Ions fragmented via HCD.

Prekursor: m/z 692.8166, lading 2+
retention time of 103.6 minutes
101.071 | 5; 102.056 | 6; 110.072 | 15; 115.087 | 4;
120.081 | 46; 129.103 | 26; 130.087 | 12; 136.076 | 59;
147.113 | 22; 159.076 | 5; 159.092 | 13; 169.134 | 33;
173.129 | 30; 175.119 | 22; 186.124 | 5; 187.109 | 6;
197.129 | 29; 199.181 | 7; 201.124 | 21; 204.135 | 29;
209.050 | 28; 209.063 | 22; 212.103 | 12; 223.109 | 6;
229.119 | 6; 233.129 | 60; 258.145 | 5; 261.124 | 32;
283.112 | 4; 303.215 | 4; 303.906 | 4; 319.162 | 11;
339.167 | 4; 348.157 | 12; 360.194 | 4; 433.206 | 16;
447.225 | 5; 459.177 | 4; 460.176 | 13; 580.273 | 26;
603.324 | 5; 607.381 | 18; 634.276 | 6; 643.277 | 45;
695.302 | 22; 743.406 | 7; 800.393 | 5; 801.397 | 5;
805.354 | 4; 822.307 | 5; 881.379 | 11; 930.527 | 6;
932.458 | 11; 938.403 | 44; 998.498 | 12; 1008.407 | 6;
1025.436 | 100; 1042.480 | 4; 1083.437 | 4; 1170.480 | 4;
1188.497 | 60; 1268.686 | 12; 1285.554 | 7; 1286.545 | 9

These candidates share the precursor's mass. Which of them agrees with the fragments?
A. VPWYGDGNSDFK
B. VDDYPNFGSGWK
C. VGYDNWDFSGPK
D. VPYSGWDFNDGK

Option D. Matched b and y ions per candidate: 5 for A, 3 for B, 3 for C and 17 for D.

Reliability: 0.99
Annotated peaks:
imm F: 120.08
y1-H2O: 129.10
y1-NH3: 130.09
imm Y: 136.08
y1: 147.11
imm W: 159.09
a2: 169.13
y2-H2O: 186.12
y2-NH3: 187.11
b2: 197.13
y2: 204.14
internal-PY-CO: 233.13
internal-PY: 261.12
y3: 319.16
y6++: 348.16
b3: 360.19
y4: 433.21
b4: 447.23
y5: 580.27
y11-H2O++: 634.28
y11++: 643.28
y6: 695.30
b7: 805.35
y7: 881.38
y8: 938.40
y9-NH3: 1008.41
y9: 1025.44
y10-H2O: 1170.48
y10: 1188.50
y11: 1285.55